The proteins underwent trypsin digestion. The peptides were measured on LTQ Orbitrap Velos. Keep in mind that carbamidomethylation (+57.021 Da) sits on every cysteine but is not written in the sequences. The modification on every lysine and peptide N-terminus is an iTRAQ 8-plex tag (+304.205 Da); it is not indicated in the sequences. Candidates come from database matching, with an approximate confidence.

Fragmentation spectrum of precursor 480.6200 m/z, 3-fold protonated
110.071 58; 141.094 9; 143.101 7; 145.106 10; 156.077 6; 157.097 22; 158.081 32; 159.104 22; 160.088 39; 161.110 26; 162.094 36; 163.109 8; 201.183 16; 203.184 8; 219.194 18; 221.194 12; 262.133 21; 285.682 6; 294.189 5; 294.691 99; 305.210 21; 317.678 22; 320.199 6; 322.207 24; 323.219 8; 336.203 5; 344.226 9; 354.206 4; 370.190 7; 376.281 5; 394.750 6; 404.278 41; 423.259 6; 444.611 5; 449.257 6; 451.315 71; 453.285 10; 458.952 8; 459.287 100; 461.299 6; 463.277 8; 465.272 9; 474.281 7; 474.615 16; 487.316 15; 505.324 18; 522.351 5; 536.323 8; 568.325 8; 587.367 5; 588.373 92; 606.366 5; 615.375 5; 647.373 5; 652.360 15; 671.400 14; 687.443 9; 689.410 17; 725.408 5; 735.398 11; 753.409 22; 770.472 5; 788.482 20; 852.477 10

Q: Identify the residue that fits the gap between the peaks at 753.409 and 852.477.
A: The separation is 99.068, consistent with valine (V) at residue mass 99.068.

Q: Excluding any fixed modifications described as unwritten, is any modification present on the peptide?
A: Yes. To report: oxidation on M3.

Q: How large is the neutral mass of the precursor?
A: It comes to 1438.838 Da, via (m/z − 1.00728) × 3.

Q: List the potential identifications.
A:
* VTM[Oxidation]TVHK: very high, 99%

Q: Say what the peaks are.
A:
| m/z | ion |
|---|---|
| 459.287 | parent-CH4SO 3+ |
| 294.691 | y2 2+ |
| 588.373 | y2 |
| 451.315 | y1 |
| 110.071 | imm. H |
| 404.278 | b1 |
| 753.409 | b4 |
| 305.210 | whole tag |
| 788.482 | y4 |
| 505.324 | b2 |
| 689.410 | b4-CH4SO |
| 474.615 | parent-H2O 3+ |
| 652.360 | b3 |
| 487.316 | b2-H2O |
| 735.398 | b4-H2O |
| 852.477 | b5 |
| 344.226 | y3 2+ |
| 687.443 | y3 |
| 394.750 | y4 2+ |
| 376.281 | a1 |
| 770.472 | y4-H2O |
| 725.408 | a4 |

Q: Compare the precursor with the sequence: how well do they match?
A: A theoretical m/z of 480.6215 puts the error at -3.2 ppm.

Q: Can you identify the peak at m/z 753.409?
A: m/z 753.409 is b4: the first 4 residues (VTMT), charge 1+.

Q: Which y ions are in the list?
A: y1, y2, y3 and y4.